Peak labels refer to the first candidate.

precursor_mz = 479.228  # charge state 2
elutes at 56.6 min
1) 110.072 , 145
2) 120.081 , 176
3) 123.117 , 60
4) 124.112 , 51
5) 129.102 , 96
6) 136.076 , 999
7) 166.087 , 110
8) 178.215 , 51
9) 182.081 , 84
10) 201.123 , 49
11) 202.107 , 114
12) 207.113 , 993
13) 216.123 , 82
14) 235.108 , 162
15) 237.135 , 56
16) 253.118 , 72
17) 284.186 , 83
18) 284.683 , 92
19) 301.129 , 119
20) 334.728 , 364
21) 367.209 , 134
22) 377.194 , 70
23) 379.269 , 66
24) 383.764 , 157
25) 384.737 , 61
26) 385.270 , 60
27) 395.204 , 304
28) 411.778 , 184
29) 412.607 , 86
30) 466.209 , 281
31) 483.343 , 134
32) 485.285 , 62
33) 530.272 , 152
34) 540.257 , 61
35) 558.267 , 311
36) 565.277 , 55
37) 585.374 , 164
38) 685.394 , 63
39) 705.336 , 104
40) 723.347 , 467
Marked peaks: 110.072 (imm. H) | 120.081 (imm. F) | 136.076 (imm. Y) | 166.087 (y1+) | 201.123 (internal TV) | 207.113 (a2+) | 235.108 (b2+) | 237.135 (internal VH) | 301.129 (internal HY) | 395.204 (internal GTVH) | 466.209 (y3+) | 565.277 (y4+) | 705.336 (y6-H2O+) | 723.347 (y6+)
First choice: AYGTVHYF 95%
PTMs: none
Chemical formula: C47H60N10O12
Calculated monoisotopic mass: 956.4392 Da
Share of listed intensity explained: 58%
Taxon: Homo sapiens
Order taken from the database: A1-Y2, G3-T4, H6-Y7

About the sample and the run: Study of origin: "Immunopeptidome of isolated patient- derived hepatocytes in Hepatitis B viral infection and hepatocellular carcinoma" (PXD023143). Species: Homo sapiens. Protease: none. For these measurements the instrument was Orbitrap Fusion Lumos and fragmentation was done by HCD.